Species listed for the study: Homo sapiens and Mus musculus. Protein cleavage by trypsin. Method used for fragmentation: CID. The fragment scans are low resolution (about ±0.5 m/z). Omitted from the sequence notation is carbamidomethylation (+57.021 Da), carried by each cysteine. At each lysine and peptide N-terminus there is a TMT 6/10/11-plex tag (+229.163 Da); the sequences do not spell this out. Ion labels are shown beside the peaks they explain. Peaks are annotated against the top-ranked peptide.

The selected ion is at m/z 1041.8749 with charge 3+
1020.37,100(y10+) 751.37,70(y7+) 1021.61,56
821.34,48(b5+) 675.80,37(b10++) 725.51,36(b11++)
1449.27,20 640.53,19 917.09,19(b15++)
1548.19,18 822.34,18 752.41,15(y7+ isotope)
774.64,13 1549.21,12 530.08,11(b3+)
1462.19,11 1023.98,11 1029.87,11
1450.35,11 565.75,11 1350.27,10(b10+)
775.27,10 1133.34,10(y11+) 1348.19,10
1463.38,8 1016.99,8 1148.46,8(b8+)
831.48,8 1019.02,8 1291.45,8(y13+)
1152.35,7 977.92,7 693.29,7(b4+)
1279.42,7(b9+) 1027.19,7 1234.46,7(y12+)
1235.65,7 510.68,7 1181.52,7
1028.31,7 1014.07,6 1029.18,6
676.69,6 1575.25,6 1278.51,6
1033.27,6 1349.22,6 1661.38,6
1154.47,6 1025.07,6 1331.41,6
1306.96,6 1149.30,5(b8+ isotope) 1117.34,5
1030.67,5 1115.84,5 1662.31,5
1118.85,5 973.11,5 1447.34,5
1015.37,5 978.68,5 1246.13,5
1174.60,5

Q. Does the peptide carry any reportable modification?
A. The answer is no.

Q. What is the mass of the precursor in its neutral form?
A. Multiplying (m/z − 1.00728) by 3 gives a neutral mass of 3122.603 Da.

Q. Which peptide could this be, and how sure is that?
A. SNVYQPTEMAVVLNGGTIPTAPPSHTGR
Chance of being right: 0.99
Competing matches: none found

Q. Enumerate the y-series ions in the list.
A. y7, y10, y11, y12 and y13.

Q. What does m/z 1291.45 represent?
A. The peak at m/z 1291.45 comes from y13+, that is, the last 13 residues (GTIPTAPPSHTGR), charge 1+.

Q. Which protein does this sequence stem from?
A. G-protein coupled receptor family C group 5 member B (GPRC5B, Q9NZH0, Homo sapiens), residues 373 to 400 (shared; other genes: 1).